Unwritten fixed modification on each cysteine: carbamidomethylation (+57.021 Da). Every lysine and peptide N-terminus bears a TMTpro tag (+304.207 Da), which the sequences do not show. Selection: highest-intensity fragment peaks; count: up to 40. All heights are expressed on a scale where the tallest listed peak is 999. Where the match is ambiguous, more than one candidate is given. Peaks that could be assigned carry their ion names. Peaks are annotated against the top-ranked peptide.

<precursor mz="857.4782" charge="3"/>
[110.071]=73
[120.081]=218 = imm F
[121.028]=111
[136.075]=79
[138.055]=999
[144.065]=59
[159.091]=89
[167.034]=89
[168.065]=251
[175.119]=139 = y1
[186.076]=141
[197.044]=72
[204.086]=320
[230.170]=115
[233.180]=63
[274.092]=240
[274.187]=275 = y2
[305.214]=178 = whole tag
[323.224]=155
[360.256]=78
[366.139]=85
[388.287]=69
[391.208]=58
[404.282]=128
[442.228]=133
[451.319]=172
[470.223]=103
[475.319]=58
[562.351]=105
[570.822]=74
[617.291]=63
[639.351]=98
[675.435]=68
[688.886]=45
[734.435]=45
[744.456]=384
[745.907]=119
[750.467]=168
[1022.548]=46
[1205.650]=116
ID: ESQFLKEELVAAVEDVR
Estimated confidence: possible
Lower-ranked matches: AFRHNSTLVQHHRIHTGVR, unlikely
Precursor neutral mass: 2569.413 Da

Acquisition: Taxon: Homo sapiens. Proteolytic enzyme: trypsin. MS2 spectra: HCD, acquired on Orbitrap Exploris 480.